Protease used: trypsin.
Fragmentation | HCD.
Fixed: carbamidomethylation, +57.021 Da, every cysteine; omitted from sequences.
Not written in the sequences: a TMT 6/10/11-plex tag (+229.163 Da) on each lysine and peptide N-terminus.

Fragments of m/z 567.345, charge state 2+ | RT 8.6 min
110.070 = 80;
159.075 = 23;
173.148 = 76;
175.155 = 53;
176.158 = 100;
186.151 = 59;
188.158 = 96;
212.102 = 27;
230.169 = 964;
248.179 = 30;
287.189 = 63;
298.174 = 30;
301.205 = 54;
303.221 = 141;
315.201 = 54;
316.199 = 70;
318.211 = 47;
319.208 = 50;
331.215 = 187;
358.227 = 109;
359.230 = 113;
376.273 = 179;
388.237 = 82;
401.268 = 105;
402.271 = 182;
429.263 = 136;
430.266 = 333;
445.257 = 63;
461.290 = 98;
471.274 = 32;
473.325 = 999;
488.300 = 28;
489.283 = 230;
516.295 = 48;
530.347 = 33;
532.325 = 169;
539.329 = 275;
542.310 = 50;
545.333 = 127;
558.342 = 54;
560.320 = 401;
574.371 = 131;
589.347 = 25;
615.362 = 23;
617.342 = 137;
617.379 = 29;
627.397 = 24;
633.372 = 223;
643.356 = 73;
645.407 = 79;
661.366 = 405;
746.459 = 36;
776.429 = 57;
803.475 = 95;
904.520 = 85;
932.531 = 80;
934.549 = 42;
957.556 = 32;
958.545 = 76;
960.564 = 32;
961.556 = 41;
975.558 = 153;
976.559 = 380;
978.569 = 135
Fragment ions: 376.27 (y1+ +K), 473.33 (y2+ +P), 574.37 (y3+ +T), 645.41 (y4+ +A), 803.48 (y6+ +AS), 331.22 (b1+ +T), 489.28 (b3+ +AS), 560.32 (b4+ +A), 661.37 (b5+ +T), 627.40 (y4-H2O+), 471.27 (b3-H2O+), 542.31 (b4-H2O+), 643.36 (b5-H2O+), 303.22 (a1+), 461.29 (a3+), 532.33 (a4+), 633.37 (a5+), 558.34 (p-H2O++), 230.17 (whole tag)
Candidate: TASATPK (70%); alternatively TASAPTK (5%)
Two adjacent residues could be the other way round.
Measured neutral mass: 1132.675 Da